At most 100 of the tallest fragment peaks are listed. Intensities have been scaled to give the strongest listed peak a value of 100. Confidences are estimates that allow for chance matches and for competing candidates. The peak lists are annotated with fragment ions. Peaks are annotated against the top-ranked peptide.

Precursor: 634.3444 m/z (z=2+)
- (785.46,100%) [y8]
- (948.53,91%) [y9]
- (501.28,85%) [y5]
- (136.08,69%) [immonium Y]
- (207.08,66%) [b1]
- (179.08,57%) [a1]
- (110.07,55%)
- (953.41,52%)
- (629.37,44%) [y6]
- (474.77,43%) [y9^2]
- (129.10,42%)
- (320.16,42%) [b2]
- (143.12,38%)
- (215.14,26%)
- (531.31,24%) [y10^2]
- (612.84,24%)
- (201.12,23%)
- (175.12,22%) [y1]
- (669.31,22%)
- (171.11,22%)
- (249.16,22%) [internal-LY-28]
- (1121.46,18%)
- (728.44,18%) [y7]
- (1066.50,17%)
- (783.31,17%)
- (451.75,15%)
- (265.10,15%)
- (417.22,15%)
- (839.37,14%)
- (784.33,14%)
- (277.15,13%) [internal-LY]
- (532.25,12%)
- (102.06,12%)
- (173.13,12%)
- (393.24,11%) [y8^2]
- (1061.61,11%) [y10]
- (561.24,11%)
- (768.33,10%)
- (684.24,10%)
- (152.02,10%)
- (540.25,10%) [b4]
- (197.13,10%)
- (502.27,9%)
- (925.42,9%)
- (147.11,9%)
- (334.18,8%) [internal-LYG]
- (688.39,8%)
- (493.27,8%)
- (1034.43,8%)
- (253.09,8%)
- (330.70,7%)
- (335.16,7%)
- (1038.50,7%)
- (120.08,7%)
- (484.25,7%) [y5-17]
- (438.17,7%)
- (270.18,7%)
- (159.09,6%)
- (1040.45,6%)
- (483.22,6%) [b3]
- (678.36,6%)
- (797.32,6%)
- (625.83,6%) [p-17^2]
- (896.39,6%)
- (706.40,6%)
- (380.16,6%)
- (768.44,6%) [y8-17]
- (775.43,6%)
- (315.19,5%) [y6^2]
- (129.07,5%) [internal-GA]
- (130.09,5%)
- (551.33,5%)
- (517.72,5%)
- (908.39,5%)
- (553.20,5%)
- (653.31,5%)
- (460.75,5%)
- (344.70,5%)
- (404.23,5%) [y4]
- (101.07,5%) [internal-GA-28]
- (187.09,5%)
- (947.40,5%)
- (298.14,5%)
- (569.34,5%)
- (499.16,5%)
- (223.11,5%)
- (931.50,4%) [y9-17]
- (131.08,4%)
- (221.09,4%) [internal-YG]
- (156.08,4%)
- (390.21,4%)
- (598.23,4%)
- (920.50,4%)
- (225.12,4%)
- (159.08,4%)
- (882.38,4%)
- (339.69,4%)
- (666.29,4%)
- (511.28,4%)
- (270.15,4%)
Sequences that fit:
  [+43.0058]-YLYGVKPGATR (0.90)
Modifications: carbamylation on the N-terminus; Intensity explained: 50%; Bond coverage: 8 of 10; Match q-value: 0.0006; Neutral mass: 1266.674 Da; Order not shown by the fragments: G8-T10

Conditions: The digest was prepared with trypsin. The data were collected using HCD fragmentation.